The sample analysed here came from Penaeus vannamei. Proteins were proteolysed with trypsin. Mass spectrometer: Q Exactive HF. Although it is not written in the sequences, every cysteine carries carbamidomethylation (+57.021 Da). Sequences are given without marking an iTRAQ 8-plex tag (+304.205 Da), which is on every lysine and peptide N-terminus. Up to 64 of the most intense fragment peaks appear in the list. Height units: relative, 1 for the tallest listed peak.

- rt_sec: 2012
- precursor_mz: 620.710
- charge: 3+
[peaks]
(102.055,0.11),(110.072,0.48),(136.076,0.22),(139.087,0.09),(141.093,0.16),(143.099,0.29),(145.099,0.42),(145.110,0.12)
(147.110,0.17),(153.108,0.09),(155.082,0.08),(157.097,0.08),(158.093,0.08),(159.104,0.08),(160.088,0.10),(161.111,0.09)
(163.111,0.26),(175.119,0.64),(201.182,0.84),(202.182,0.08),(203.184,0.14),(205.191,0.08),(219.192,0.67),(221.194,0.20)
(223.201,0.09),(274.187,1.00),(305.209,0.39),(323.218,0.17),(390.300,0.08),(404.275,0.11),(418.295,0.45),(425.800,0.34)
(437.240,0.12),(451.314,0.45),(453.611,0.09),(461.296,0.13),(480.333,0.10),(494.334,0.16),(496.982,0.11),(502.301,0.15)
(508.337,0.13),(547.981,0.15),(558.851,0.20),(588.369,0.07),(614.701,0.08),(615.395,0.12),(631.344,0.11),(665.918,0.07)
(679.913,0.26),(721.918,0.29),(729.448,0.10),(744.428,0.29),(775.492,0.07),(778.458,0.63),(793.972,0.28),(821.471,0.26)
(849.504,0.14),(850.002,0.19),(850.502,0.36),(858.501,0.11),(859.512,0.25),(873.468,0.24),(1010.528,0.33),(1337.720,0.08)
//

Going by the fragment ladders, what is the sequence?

The 3+ precursor at m/z 620.710 corresponds to a neutral mass of 1859.108 Da.

y ions: C-terminus first, starting mass water plus a proton (19.018):
y1 175.119: +156.101 = R
y2 274.187: +99.068 = V
y4 502.301: +228.114 = maybe D + L/I, or E + V; order not shown
y5 631.344: +129.043 = E
y6 744.428: +113.084 = L/I
y7 873.468: +129.040 = E
y8 1010.528: +137.060 = H
Remaining mass between the last y ion and MH+: 849.59 = maybe K(+304.21) + L/I, after taking off the terminal +304.21; order not shown

So far the sequence reads {849.59}HELE{228.114}VR, with masses in place of the unread parts. I and L are not distinguished.

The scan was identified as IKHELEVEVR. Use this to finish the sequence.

(+304.21)-IK(+304.21) accounts for the 849.59 gap (calc. 849.590).
VE accounts for the 228.114 gap (calc. 228.111).
Calculated mass 1859.109 Da; observed 1859.108 Da.

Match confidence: 99%
Peak assignments: immonium E at 102.06, immonium H at 110.07, y1-NH3 at 158.09, y1 at 175.12, y2 at 274.19, a1 at 390.30, b1 at 418.30, b2^2+ at 425.80, y7^2+ at 437.24, b3^2+ at 494.33, y4 at 502.30, b4^2+ at 558.85, prec-H2O^3+ at 614.70, b5^2+ at 615.40, y5 at 631.34, b6^2+ at 679.91, y9^2+ at 721.92, b7^2+ at 729.45, y6 at 744.43, b8^2+ at 793.97, y7 at 873.47, y8 at 1010.53